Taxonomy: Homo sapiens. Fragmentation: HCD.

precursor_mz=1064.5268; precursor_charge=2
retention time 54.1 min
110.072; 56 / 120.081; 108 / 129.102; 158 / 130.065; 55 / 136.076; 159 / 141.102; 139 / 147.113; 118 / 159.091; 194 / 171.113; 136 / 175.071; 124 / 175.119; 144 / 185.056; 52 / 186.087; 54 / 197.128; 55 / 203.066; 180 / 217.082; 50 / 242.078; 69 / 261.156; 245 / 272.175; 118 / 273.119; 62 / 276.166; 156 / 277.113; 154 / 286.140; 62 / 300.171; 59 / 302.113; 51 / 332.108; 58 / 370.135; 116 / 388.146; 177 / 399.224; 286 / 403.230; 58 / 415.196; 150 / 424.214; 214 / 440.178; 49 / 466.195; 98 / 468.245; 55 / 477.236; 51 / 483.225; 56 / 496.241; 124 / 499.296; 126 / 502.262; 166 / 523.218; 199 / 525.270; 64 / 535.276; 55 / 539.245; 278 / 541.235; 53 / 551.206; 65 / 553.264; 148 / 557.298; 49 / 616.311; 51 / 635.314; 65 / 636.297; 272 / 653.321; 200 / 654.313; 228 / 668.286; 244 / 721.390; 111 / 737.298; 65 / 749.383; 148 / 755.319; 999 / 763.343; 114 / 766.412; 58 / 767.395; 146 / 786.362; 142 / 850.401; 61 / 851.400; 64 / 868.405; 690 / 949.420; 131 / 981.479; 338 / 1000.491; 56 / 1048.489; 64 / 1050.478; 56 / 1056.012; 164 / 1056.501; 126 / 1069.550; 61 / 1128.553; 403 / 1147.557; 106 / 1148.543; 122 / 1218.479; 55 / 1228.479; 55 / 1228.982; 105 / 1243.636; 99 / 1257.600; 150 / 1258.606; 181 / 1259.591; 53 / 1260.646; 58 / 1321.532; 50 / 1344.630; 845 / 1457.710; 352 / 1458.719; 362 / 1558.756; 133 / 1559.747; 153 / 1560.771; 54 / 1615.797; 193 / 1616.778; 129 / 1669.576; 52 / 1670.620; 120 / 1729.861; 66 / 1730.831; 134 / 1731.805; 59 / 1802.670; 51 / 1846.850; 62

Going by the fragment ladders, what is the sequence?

Precursor at m/z 1064.5268 and 2+, hence neutral mass 2127.039 Da.

y ladder from the C-terminus, baseline water + proton = 19.018:
y1 147.113: +128.095 = K
y2 261.156: +114.043 = N
y3 424.214: +163.058 = Y
y4 539.245: +115.031 = D
y5 668.286: +129.041 = E
y6 755.319: +87.033 = S
y7 868.405: +113.086 = L/I
y8 981.479: +113.074 = L/I
y9 1128.553: +147.074 = F
y10 1257.600: +129.047 = E
y11 1344.630: +87.030 = S
y12 1457.710: +113.080 = L/I
y13 1558.756: +101.046 = T
y14 1615.797: +57.041 = G
The whole peptide (MH+) lies 512.25 above the last y ion, matching residues left unassigned

b series (read from the N-terminus; start 1.007, a proton):
b2 171.113: +170.106 = a mass that would fit A + V, or G + L/I
b4 399.224: +228.111 = a mass that would fit D + L/I, or E + V, or M + P
b? 1000.491: +601.267 = residues left unassigned
b? 1147.557: +147.066 = F
b? 1260.646: +113.089 = L/I

b 399.224 plus y 1615.797 differs from the neutral mass plus two protons by 114.03 = N

These singly charged ions give only part of the sequence: <170.106><228.111>NGTLSEFLLSEDYNK. Leu and Ile weigh the same, so both are written L.

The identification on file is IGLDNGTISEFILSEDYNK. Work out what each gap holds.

The gap of 170.106 is IG, calculated 170.106.
The gap of 228.111 is LD, calculated 228.111.
Calculated mass 2127.037 Da; observed 2127.039 Da.

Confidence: secure, 99%
Marked peaks: y1 (147.113); y2 (261.156); y3 (424.214); y4 (539.245); y5 (668.286); y6 (755.319); y7 (868.405); y8 (981.479); y9 (1128.553); y10 (1257.600); y11 (1344.630); y12 (1457.710); y13 (1558.756); y14 (1615.797); b2 (171.113); b4 (399.224); b10 (1000.491); b11 (1147.557); b12 (1260.646); y1-H2O (129.102); y6-H2O (737.298); y7-H2O (850.401); b5-NH3 (496.241); b6-NH3 (553.264); b7-H2O (653.321); b7-NH3 (654.313); b8-H2O (766.412); b8-NH3 (767.395); b12-NH3 (1243.636); p-NH3++ (1056.012); internal-SE (217.082); internal-NGT (273.119); internal-GLD (286.140); internal-SED (332.108); internal-DNGT (388.146); internal-ISEF (477.236); immonium F (120.081); immonium Y (136.076); y7-H2O isotope (851.400); y10 isotope (1258.606); y12 isotope (1458.719); y13 isotope (1559.747)